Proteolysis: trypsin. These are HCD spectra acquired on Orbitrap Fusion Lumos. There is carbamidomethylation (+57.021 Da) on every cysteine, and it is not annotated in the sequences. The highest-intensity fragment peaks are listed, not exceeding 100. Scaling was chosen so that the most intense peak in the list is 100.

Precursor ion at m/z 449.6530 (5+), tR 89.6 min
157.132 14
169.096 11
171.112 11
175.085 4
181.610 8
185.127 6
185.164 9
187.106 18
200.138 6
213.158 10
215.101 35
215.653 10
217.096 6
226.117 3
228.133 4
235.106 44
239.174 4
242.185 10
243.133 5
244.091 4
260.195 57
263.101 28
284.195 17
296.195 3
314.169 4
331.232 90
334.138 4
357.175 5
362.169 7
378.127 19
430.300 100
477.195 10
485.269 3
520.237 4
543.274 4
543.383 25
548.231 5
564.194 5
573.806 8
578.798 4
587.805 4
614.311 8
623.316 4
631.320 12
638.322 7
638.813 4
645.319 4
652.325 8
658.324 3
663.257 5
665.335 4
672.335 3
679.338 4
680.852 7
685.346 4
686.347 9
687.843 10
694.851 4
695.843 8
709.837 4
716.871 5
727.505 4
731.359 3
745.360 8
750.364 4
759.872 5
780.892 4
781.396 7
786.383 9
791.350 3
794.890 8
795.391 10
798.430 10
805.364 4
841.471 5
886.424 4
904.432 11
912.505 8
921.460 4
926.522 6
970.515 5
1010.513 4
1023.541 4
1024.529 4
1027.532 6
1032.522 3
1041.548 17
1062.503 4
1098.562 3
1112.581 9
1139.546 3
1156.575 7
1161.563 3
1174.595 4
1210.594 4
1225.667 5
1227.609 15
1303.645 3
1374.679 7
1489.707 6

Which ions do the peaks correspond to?
260.195 → y2
331.232 → y3
430.300 → y4
215.653 → y4++
543.383 → y5
727.505 → y7
215.101 → b2
362.169 → b3
477.195 → b4
548.231 → b5
663.257 → b6
791.350 → b7
904.432 → b8
1032.522 → b9
1161.563 → b10
694.851 → b12++
794.890 → b14++
242.185 → y2-H2O
886.424 → b8-H2O
750.364 → b13-H2O++
786.383 → b14-NH3++
187.106 → a2
520.237 → a5
157.132 → internal AL-CO
171.112 → internal VA
185.127 → internal AL
185.164 → internal LV-CO
200.138 → internal NL-CO
213.158 → internal LV
228.133 → internal NL
235.106 → internal DF-CO
243.133 → internal LE
244.091 → internal EN
263.101 → internal DF
284.195 → internal LVA
314.169 → internal LEA
334.138 → internal FDA
357.175 → internal ENL
378.127 → internal DFD
485.269 → internal LKEN
795.391 → b14++ 13C

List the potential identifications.
  VDFDADKLKENLEALLVALK | 0.99

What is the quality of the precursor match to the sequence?
Error in ppm: -5.6 (calculated m/z 449.6555).

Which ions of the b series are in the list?
b2, b3, b4, b5, b6, b7, b8, b9, b10, b12 and b14.

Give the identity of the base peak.
The identity of the m/z 430.300 peak is y4: the last 4 residues (VALK), charge 1+.

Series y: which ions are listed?
y2, y3, y4, y5 and y7.